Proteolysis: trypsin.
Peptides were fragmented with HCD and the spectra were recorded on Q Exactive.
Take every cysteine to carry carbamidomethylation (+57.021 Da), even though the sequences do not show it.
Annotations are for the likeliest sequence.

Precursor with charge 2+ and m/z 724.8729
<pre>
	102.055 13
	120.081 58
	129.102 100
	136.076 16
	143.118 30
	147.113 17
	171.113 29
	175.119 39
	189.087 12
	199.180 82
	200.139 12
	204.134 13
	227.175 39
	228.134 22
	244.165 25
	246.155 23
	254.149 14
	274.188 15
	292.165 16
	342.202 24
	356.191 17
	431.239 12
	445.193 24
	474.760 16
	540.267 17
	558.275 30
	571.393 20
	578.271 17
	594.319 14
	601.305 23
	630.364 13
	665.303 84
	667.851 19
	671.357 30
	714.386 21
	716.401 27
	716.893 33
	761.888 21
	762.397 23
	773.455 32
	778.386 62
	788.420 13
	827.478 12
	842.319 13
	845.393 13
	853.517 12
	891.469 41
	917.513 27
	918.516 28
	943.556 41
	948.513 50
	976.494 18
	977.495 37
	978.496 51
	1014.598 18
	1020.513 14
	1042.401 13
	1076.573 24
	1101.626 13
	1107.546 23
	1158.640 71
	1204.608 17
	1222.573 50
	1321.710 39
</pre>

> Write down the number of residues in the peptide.
Its length is 12 residues.

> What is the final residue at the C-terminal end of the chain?
R, that is, arginine.

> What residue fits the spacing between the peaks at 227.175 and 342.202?
Peak-to-peak difference 115.027; matches aspartate (D), residue mass 115.027.

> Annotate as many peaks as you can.
y1 = 175.119, y3 = 431.239, y4 = 578.271, y5 = 665.303, y6 = 778.386, y7 = 891.469, y8 = 1020.513, y9 = 1107.546, y10 = 1222.573, b2 = 227.175, b3 = 342.202, b5 = 558.275, b6 = 671.357, y5-CH4SO = 601.305, y6-CH4SO = 714.386, y7-CH4SO = 827.478, b5-H2O = 540.267, a2 = 199.180, internal LDSE = 445.193, E immonium = 102.055

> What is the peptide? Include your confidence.
* ILDSELLSM(ox)QQR (0.99)

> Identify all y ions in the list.
y1, y3, y4, y5, y6, y7, y8, y9 and y10.

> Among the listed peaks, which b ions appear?
b2, b3, b5 and b6.